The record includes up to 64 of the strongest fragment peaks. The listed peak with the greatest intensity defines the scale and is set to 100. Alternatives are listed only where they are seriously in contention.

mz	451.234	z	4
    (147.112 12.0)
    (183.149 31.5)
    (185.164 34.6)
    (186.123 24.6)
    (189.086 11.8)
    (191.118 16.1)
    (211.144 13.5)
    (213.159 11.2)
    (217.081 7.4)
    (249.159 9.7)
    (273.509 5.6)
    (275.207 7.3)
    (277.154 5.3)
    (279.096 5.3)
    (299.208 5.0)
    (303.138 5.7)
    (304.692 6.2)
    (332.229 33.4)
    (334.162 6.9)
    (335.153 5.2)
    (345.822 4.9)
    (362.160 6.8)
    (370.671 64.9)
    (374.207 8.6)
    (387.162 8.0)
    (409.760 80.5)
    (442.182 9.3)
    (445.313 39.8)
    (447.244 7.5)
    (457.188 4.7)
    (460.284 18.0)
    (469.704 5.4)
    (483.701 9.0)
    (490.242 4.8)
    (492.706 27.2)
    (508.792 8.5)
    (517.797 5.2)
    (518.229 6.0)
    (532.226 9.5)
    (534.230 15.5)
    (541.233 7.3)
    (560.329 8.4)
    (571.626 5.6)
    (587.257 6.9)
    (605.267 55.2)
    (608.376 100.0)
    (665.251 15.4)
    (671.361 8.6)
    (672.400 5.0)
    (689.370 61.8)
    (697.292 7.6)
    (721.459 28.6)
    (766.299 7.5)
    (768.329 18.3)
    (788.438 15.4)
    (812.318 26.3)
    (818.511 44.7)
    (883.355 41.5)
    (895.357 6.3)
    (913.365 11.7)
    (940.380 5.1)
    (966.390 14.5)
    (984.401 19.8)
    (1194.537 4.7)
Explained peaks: {"y(1) +K": 147.11, "y(2) +K": 275.21, "y(3) +G": 332.23, "y(4) +L": 445.31, "y(5) +Y": 608.38, "y(5)²⁺": 304.69, "y(6) +I": 721.46, "y(7) +P": 818.51, "y(7)²⁺": 409.76, "y(7)³⁺": 273.51, "y(8)²⁺ +T": 460.28, "y(9)²⁺ +D": 517.80, "b(4)": 490.24, "b(5) +D": 605.27, "b(5)²⁺": 303.14, "b(6) +Y": 768.33, "b(7) +D": 883.36, "b(7)²⁺": 442.18, "b(8) +T": 984.40, "b(8)²⁺": 492.71, "b(9)²⁺ +P": 541.23, "b(10) +I": 1194.54, "y(9)-H2O²⁺": 508.79, "b(5)-H2O": 587.26, "b(8)-H2O": 966.39, "b(8)-H2O²⁺": 483.70, "b(9)-H2O²⁺": 532.23, "a(2)": 191.12, "internal-PI-CO": 183.15, "internal-GK": 186.12, "internal-DT-CO": 189.09, "internal-PI": 211.14, "internal-DT": 217.08, "internal-IY-CO": 249.16, "internal-IY": 277.15, "internal-DY": 279.10, "internal-LGK": 299.21, "internal-PIY": 374.21, "internal-RDD": 387.16, "internal-FRDD": 534.23}
Possible identities:
* AFRDDYDTPIYLGKK, 99%
Mods: none
Elemental formula: C83H124N20O25
Calculated mass: 1800.9046 Da
Backbone bonds with an ion: 11 of 14
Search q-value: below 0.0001

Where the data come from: Conditions of this sample: material: cell lysate; treatment: vehicle (DMSO); time: 4 h. Enzymatic digestion was performed using trypsin. The instrument in this experiment was Orbitrap Fusion.